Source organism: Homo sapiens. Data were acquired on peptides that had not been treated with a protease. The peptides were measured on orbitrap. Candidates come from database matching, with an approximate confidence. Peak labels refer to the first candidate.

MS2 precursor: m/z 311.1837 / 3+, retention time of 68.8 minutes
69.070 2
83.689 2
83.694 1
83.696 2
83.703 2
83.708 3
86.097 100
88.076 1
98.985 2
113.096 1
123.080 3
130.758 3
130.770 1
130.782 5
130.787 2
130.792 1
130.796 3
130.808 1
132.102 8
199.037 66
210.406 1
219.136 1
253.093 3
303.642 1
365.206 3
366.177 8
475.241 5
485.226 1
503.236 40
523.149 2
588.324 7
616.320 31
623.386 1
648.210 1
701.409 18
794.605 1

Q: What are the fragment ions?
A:
86.097 imm L/I
132.102 y1
253.093 b2
365.206 b6(2+)
366.177 b3
475.241 a4
485.226 b4-H2O
503.236 b4
588.324 a5
616.320 b5

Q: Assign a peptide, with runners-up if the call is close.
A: DHIHIIAL
Probability: 0.98
Competing matches: none close

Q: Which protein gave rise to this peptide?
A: Ubiquitin thioesterase OTUB1 (OTUB1, Q96FW1), residues 216 to 223.

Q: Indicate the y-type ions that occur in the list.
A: y1.